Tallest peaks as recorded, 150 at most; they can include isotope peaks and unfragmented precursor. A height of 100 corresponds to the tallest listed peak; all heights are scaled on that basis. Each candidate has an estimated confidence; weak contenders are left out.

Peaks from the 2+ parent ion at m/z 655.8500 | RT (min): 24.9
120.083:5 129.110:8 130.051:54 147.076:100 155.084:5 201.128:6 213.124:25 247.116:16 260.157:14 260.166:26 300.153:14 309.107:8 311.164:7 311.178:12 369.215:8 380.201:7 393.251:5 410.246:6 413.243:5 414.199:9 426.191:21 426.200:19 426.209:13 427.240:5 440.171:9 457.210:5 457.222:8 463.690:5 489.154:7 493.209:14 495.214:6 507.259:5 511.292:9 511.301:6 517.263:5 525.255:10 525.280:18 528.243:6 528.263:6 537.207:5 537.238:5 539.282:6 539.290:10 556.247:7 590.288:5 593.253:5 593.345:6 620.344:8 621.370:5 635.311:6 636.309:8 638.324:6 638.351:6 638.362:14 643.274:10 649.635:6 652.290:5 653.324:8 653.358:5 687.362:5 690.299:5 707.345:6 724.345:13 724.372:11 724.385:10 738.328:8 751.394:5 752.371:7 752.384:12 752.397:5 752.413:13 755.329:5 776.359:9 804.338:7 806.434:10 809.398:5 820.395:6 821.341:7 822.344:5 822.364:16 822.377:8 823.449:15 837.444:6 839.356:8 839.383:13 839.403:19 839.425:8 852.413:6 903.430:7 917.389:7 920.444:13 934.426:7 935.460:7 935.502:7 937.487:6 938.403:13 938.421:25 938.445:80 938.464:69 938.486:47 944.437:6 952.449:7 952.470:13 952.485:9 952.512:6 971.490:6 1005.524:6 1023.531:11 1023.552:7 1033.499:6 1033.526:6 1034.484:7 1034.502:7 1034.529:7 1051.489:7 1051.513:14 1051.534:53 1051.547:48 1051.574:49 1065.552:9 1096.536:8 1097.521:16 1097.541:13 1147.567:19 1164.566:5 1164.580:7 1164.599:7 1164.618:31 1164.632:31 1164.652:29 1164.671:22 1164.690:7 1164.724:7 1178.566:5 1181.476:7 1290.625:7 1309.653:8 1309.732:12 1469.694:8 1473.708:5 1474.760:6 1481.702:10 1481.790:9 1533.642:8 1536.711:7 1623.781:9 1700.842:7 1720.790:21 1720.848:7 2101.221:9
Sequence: VPVNDLNADLIQ, 99%
Modified residues: none; Molecular formula: C57H95N15O20; Error: -1.8 ppm; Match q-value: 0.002; Source protein: Multiple inositol polyphosphate phosphatase 1 (MINPP1, Q9UNW1); Protein's organism: Homo sapiens; Precursor neutral mass: 1309.685 Da
Assigned peaks: {"130.051": "y(1)-NH3", "147.076": "y(1)", "260.157": "y(2)", "300.153": "int ADL", "311.178": "int PVN", "410.246": "b(4)", "413.243": "int ADLI", "414.199": "int DLNA", "426.200": "int PVND", "457.210": "int NDLN", "507.259": "b(5)-H2O", "525.255": "b(5)", "539.282": "int PVNDL", "620.344": "b(6)-H2O", "638.362": "b(6)", "653.324": "int PVNDLN", "752.384": "b(7)", "806.434": "b(8)-NH3", "823.449": "b(8)", "920.444": "b(9)-H2O", "938.464": "b(9)", "1023.552": "a(10)", "1033.526": "b(10)-H2O", "1034.502": "b(10)-NH3", "1034.529": "b(10)-H2O iso1", "1051.547": "b(10)", "1096.536": "y(10)-H2O", "1097.541": "y(10)-NH3", "1147.567": "b(11)-NH3", "1164.632": "b(11)"}

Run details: The sample analysed here came from Homo sapiens. Conditions of this sample: run type: fraction series; strain: IHW09093; material: HLA-homozygous B lymphoblastoid cells; medium: RPMI with 15% fetal bovine serum and sodium pyruvate; extract: HLA-DQ-bound peptides (SPVL3 antibody affinity eluate); fraction: RP-HPLC fraction 22. Keep in mind that nobody digested this sample with a protease before measuring it. The experiment used TripleTOF 5600 as its mass spectrometer.